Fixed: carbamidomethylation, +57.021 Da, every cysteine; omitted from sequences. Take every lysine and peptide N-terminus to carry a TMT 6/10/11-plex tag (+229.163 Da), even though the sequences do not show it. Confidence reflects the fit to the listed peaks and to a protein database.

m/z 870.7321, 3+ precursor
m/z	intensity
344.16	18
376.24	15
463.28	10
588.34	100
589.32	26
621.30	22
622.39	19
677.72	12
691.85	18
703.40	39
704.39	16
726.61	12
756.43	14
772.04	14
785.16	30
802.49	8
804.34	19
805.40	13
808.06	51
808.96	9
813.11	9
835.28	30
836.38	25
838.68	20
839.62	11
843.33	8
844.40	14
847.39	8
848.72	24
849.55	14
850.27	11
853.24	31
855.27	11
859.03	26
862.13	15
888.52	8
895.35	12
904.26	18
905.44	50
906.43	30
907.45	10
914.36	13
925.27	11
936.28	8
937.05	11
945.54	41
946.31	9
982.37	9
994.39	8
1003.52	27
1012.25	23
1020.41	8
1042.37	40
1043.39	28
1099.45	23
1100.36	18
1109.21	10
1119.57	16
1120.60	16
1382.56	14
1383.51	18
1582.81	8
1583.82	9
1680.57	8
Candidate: NPDNDEQGPWCYTTDPDK
Confidence in the match: 0.99
Theoretical neutral mass: 2609.1746 Da
Precursor error: -0.0 ppm
Bond coverage: 11 of 17
Source protein: Plasminogen (Plg, P20918)
Position in protein: 154-171
Neutral mass: 2609.174 Da
Order not fixed by the main ion series: P2-E6, P9-W10, P16-D17
Explained peaks:
344.16: b1
376.24: y1
588.34: y3
589.32: y3 13C
691.85: b10(2+)
703.40: y4
704.39: y4 13C
756.43: y10(2+)
772.04: b11(2+)
785.16: y11(2+) or b5
804.34: y5
844.40: b12-H2O(2+)
848.72: y12(2+)
853.24: b12(2+)
888.52: y6-NH3
904.26: b13(2+) or y13-H2O(2+)
905.44: y6
906.43: y6 13C
914.36: b6
945.54: b14-H2O(2+)
1012.25: b15(2+)
1042.37: b7
1043.39: b7 13C
1099.45: b8
1100.36: b8 13C
1109.21: b17-H2O(2+)
1382.56: b10

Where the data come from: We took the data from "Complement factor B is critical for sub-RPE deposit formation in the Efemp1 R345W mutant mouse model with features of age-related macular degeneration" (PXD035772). The specimen is from Mus musculus. Cleaved with trypsin. Acquisition: CID on Orbitrap Fusion Lumos. Fragment masses are of low resolution, good to about 0.5 m/z.